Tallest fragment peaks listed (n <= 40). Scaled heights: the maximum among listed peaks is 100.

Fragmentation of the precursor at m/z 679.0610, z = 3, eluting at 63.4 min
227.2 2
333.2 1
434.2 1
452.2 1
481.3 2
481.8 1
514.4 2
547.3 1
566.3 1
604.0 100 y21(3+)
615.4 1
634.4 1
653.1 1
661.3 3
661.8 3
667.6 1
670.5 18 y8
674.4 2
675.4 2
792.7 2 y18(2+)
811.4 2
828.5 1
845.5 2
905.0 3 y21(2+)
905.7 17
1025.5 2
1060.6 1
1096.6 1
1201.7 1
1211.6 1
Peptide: LLPGAGGPVLAKPPPAGGAAPAR - 90%
Mods: none | Chemical formula: C93H155N27O24 | Calculated mass: 2034.1738 Da | Explained intensity: 69% | Bonds covered: 3 of 22 | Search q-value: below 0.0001 | Protein: Citrate transporter-like domain-containing protein (AB1Y20_003945, A0AB34J8G9) | Location: 300-322 | Protein's organism: Prymnesium parvum | Order not shown by the fragments: P3-A5, G6-P15, A16-R23

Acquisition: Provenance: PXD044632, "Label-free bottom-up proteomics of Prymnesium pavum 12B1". Material from Prymnesium parvum was analysed. The sample: strain: 12B1; material: lyophilized cell pellet; extract: tryptic peptides (urea/SDS lysate). The digesting enzyme was trypsin. Spectra were acquired by CID fragmentation; the instrument was Orbitrap Fusion. Fragments were measured at unit resolution, so match them within 0.5 m/z.